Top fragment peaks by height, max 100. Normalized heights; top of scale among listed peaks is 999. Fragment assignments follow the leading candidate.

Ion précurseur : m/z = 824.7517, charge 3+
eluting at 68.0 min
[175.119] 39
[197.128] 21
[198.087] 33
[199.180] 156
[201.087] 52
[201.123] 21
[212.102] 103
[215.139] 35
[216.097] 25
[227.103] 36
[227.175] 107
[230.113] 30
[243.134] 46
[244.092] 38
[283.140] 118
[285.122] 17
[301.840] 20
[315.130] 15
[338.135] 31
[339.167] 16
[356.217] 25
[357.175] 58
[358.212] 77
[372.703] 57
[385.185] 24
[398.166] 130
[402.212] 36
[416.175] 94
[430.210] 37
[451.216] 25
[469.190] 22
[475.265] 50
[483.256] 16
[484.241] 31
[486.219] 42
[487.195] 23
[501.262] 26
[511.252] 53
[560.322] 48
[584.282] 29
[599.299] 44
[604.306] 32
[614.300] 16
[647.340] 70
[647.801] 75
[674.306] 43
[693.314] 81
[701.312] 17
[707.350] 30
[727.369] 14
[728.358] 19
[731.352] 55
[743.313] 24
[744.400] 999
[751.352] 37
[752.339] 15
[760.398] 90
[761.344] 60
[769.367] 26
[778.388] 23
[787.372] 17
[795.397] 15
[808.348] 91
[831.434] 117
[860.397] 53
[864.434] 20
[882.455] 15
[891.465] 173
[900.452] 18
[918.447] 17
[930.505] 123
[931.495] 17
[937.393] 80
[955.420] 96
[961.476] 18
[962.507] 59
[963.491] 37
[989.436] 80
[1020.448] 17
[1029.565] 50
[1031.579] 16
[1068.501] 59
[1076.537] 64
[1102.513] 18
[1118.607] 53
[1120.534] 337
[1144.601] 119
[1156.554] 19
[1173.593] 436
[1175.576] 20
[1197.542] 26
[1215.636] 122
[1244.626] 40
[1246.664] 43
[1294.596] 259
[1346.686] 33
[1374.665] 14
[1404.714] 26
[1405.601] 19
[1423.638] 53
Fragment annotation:
175.119	y1 +R
560.322	y6
647.340	y7 +S
744.400	y8 +P
372.703	y8^2
891.465	y9 +F
962.507	y10 +A
1076.537	y11 +N
1173.593	y12 +P
1244.626	y13 +A
243.134	b2 +LE
357.175	b3 +N
486.219	b4 +E
599.299	b5 +L
787.372	b7 +ST
900.452	b8 +I
727.369	y8-NH3
1156.554	y12-NH3
614.300	y13-NH3^2
778.388	y16-NH3^2
339.167	b3-H2O
469.190	b4-NH3
769.367	b7-H2O
882.455	b8-H2O
215.139	a2
198.087	int SGA-H2O
216.097	int SGA
283.140	int APN
430.210	int PNAF
ID: LENELSTIQAEAPNAFPSGASVAR
Chance of being right: 99%
Also possible: none
Modifications: none
Calculated mass: 2471.2292 Da
Matched intensity: 40%
Backbone bonds with an ion: 15 of 23
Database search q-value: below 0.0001
Measured neutral mass: 2471.233 Da
Likely co-fragmented peptide: LIEPELFDGYDPNK [z=2] - b2 227.175, b3 356.217, y6 693.314, y7 808.348, y9 1068.501, y10 1197.542, y11 1294.596, y12 1423.638

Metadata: The sample was obtained from Sordaria macrospora. The sample: strain: R19027 (wild type); genotype: wild type; genome: PRJNA391581; material: mycelium; time: 7 days; medium: BMM liquid medium; method: trypsin digestion, pH 8. Digestion was done with trypsin.